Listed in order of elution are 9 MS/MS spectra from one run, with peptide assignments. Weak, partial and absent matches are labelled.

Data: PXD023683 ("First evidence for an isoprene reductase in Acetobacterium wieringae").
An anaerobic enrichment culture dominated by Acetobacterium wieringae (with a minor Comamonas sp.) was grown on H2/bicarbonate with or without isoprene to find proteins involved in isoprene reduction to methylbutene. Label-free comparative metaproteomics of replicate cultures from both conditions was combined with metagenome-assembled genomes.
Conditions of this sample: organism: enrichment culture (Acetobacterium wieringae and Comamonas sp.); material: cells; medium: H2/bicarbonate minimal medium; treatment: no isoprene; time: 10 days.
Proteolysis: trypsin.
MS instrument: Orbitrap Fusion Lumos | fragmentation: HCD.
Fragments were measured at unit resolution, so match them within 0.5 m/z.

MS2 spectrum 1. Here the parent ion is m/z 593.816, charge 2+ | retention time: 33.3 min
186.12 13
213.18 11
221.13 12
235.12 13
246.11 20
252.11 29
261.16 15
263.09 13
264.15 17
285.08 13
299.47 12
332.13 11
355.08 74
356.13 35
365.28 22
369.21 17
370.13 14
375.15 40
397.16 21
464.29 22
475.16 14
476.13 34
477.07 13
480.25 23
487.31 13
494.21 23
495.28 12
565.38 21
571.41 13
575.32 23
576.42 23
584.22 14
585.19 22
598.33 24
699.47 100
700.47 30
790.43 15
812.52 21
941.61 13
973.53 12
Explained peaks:
mz,ion
487.31,y4
699.47,y6 +PD
812.52,y7 +I
941.61,y8 +E
246.11,b2 +[Carbamyl]-AM
375.15,b3 +E
700.47,y6 M+1
Call: [Carbamyl]-AMEIPDAIRK, 0.85
Modifications: carbamylation on the N-terminus | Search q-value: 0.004 | Precursor neutral mass: 1185.617 Da | Stretches of unproven order: A1-M2, P5-D6, A7-K10

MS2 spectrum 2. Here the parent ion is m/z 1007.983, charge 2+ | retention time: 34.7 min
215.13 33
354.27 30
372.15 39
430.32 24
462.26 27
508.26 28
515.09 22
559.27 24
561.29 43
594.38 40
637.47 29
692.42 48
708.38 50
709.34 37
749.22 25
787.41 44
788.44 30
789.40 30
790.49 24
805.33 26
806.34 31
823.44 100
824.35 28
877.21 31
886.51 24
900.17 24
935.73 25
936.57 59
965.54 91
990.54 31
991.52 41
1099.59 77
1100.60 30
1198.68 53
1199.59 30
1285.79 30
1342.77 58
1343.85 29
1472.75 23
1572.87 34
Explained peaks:
mz,ion
594.38,y5
823.44,y7 +NN[Deamidated]
936.57,y8 +I
1099.59,y9 +Y
1198.68,y10 +V
1285.79,y11 +S
1342.77,y12 +G
1572.87,y14 +TE
372.15,b3 +EIE
430.32,y4-17
692.42,y6-17
354.27,b3-18
215.13,a2
824.35,y7 M+1
1100.60,y9 M+1
1199.59,y10 M+1
1343.85,y12 M+1
Call: EIEATEGSVYINN[Deamidated]FNVSK, 0.90 / EIEATEGSVYIN[Deamidated]NFNVSK, 0.05
Localization is not certain.
Modifications: deamidation on N13 | Precursor neutral mass: 2013.951 Da | Stretches of unproven order: E1-E3, T5-E6, N12-N13, F14-K18

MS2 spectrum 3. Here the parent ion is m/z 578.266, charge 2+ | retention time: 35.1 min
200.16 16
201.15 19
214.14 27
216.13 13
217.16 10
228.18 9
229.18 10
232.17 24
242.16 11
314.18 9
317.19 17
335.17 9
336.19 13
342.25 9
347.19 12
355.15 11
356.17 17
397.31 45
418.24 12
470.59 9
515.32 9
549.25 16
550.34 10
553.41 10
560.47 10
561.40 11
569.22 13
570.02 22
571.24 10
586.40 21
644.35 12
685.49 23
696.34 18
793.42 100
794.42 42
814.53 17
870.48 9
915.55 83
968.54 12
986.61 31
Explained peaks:
mz,ion
232.17,y2 +GR
347.19,y3 +N[Deamidated]
418.24,y4 +A
549.25,y5 +M
696.34,y6 +F
793.42,y7 +P
397.31,y7^2
216.13,b3 +AGS
214.14,y2-18
335.17,a4
569.22,precursor-18^2
794.42,y7 M+1
Call: AGSFPFMAN[Deamidated]GR, 0.99
Modifications: deamidation on N9 | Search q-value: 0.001 | Precursor neutral mass: 1154.517 Da | Stretches of unproven order: A1-S3, G10-R11

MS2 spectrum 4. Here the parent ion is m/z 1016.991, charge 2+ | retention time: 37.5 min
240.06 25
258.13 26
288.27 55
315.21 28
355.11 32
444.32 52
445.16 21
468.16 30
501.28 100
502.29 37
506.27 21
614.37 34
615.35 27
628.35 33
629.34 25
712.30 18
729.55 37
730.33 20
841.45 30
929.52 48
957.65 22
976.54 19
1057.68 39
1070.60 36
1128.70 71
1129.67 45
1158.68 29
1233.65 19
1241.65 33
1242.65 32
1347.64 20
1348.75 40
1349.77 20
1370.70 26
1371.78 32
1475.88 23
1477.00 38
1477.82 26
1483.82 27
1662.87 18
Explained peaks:
mz,ion
444.32,y4
501.28,y5 +G
729.55,y7 +N[Deamidated]I
957.65,y9 +DL
1070.60,y10 +L
1233.65,y11 +Y
1348.75,y12 +D
1662.87,y16
258.13,b2 +EQ
240.06,b2-18
614.37,b6 or y6
445.16,y4 M+1
502.29,y5 M+1
1349.77,y12 M+1
Call: EQLDAGADYLDLN[Deamidated]IGPAEK, 0.60
Precursor neutral mass: 2031.967 Da

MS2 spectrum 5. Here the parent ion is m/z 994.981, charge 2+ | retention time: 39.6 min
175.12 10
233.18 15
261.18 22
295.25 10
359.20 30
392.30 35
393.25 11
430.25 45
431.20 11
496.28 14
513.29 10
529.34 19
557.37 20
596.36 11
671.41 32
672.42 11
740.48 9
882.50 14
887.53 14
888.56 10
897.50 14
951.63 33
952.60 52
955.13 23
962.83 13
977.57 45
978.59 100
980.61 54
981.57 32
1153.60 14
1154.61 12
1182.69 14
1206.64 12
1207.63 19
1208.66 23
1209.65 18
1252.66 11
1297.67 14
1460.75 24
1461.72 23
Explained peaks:
mz,ion
175.12,y1 +R
557.37,y5
671.41,y6 +N
980.61,y9 +PLV
1182.69,y11 +SD
1297.67,y12 +D
1460.75,y13 +Y
359.20,b3 +[Carbamyl]-SID
430.25,b4 +A
529.34,b5 +V
431.20,b4 M+1
672.42,y6 M+1
981.57,y9 M+1
1461.72,y13 M+1
Call: [Carbamyl]-SIDAVYDSDPLVNPDAVR, 0.85
Modifications: carbamylation on the N-terminus | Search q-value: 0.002 | Precursor neutral mass: 1987.947 Da | Stretches of unproven order: S1-D3, S8-D9, P10-V12, P14-V17

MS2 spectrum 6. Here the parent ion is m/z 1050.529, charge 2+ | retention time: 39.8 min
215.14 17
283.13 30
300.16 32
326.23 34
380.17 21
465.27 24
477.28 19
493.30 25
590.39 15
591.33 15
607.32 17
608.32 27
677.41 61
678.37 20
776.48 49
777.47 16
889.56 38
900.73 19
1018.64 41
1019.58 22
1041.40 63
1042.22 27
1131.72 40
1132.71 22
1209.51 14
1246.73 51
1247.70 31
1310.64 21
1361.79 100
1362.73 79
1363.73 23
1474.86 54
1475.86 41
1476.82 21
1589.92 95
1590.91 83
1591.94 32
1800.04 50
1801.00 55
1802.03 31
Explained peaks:
mz,ion
477.28,y4
590.39,y5 +L
677.41,y6 +S
776.48,y7 +V
889.56,y8 +I
1018.64,y9 +E
1131.72,y10 +L
1246.73,y11 +D
1361.79,y12 +D
1474.86,y13 +I
1589.92,y14 +D
1800.04,y16 +PI
900.73,y16^2
300.16,b3 +QGN
283.13,b3-17
380.17,b4-17
493.30,b5-17
607.32,b6-18
608.32,b6-17
1041.40,precursor-18^2
678.37,y6 M+1
777.47,y7 M+1
1019.58,y9 M+1
1132.71,y10 M+1
1247.70,y11 M+1
1362.73,y12 M+1
1475.86,y13 M+1
1590.91,y14 M+1
1801.00,y16 M+1
Call: QGNPIDIDDLEIVSLNTSR with an M+1 precursor, 0.60 / Q[Deamidated]GNPIDIDDLEIVSLNTSR, 0.05
Precursor neutral mass: 2099.043 Da (M+1 peak)

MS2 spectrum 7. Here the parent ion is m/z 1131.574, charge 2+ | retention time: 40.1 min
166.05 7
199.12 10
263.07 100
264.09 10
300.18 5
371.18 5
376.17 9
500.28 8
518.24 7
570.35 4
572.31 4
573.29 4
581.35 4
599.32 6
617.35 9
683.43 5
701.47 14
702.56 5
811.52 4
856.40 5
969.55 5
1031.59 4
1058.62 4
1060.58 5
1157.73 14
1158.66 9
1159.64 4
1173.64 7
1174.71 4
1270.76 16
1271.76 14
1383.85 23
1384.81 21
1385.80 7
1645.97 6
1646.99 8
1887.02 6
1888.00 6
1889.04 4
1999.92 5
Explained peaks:
mz,ion
166.05,y1 +M[Oxidation]
263.07,y2 +P
376.17,y3 +I
1645.97,y15
518.24,b5
617.35,b6 +V
1031.59,b10
1887.02,b18
1999.92,b19 +I
570.35,y5-18
701.47,y6-18
1157.73,y10-17
199.12,b2-18
300.18,b3-18
371.18,b4-18
500.28,b5-18
599.32,b6-18
856.40,a9
1060.58,a11
702.56,y6-18 M+1
1158.66,y10-17 M+1
1888.00,b18 M+1
Call: ESTAEVPLGFGTKPEMVIIPM[Oxidation], 0.90
Modifications: oxidation on M21 | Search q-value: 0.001 | Precursor neutral mass: 2261.133 Da | Stretches of unproven order: E1-E5, P7-F10, G11-I18

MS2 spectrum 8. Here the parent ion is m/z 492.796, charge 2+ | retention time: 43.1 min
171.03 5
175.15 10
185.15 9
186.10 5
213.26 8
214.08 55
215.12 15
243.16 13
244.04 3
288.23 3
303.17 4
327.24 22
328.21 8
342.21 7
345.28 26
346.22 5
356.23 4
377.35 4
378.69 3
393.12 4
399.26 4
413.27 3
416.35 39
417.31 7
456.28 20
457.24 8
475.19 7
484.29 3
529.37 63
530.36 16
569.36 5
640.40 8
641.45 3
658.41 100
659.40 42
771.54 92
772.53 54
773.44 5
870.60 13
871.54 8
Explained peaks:
mz,ion
175.15,y1 +R
288.23,y2 +I
345.28,y3 +G
416.35,y4 +A
529.37,y5 +L
658.41,y6 +E
771.54,y7 +L
870.60,y8 +V
214.08,b2 +[Carbamyl]-AV
327.24,b3 +L
456.28,b4 +E
569.36,b5 +L
640.40,b6 +A
399.26,y4-17
377.35,y7-18^2
417.31,y4 M+1
457.24,b4 M+1
530.36,y5 M+1
659.40,y6 M+1
772.53,y7 M+1
871.54,y8 M+1
Call: [Carbamyl]-AVLELAGIR, 0.80
Precursor neutral mass: 983.577 Da

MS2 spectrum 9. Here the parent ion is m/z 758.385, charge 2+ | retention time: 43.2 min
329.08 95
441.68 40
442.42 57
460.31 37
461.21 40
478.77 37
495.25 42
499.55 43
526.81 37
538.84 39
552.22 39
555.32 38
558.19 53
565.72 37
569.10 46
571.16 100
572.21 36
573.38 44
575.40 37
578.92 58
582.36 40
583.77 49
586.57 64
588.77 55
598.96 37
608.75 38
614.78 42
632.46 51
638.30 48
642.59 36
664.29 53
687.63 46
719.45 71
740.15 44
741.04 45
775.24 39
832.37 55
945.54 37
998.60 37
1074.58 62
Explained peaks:
mz,ion
460.31,y4
575.40,y5 +D
632.46,y6 +G
719.45,y7 +S
832.37,y8 +L
945.54,y9 +I
1074.58,y10 +E
329.08,b3 +[Carbamyl]-DGL
571.16,b5 +IE
442.42,b4 or y4-18
572.21,b5 M+1
Call: [Carbamyl]-DGLIEILSGDQANK, 0.85
Modifications: carbamylation on the N-terminus | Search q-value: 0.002 | Precursor neutral mass: 1514.755 Da | Stretches of unproven order: D1-L3, Q11-K14